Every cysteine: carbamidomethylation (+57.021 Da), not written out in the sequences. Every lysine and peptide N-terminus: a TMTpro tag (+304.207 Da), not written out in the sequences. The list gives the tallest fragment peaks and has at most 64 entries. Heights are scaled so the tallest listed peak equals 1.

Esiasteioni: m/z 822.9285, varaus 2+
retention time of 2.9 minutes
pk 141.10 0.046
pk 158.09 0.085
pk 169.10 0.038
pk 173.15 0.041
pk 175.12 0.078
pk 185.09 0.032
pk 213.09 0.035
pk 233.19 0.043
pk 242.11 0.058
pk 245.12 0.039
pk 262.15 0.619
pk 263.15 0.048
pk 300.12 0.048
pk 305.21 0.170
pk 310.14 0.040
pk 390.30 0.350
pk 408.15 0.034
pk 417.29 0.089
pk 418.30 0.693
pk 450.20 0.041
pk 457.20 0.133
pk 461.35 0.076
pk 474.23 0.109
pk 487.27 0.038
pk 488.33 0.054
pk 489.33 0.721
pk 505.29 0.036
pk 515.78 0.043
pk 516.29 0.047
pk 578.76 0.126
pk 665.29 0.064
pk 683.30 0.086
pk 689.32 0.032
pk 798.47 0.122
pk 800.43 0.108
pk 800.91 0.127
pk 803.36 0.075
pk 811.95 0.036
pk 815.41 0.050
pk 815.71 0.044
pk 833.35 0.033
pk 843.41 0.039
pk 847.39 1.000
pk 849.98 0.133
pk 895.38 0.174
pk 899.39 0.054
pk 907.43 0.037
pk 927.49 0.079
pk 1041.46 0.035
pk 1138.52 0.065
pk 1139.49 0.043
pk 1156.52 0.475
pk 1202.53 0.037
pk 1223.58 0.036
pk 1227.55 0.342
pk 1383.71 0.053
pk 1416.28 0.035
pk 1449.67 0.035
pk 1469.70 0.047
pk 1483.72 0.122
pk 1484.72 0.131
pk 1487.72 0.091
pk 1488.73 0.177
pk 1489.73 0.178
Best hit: IAPPDGTAGSPDSR
Confidence: 99%
Not ruled out: none found
Chemical formula: C63[13C]7H114N18[15N]2O25 | Calculated monoisotopic mass: 1643.8440 Da | Mass error: -0.9 ppm | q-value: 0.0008 | From protein: Probable E3 ubiquitin-protein ligase HECTD4 (HECTD4, Q9Y4D8) | Location: 3944-3957 | Precursor neutral mass: 1643.842 Da | Residues whose order the peaks leave open: P3-D5, G6-T7, A8-S10, P11-D12
Fragment ions:
141.10 → int(AP-CO)
158.09 → y1-NH3
169.10 → int(AP)
175.12 → y1
185.09 → int(SP)
213.09 → int(PD)
242.11 → int(GSP)
245.12 → y2-NH3
262.15 → y2
300.12 → int(SPD)
305.21 → whole tag
310.14 → int(PPD)
390.30 → a1
418.30 → b1
457.20 → y4-NH3
461.35 → a2
474.23 → y4
489.33 → b2
578.76 → y12++
689.32 → y7
798.47 → b5
847.39 → y9
1041.46 → y11-H2O
1138.52 → y12-H2O
1139.49 → y12-NH3
1156.52 → y12
1227.55 → y13
1383.71 → b12

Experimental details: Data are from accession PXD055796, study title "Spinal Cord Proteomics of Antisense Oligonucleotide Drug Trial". Sampled organism(s): Homo sapiens. Digestion of the proteins employed trypsin. MS/MS on Orbitrap Astral, fragmentation by HCD.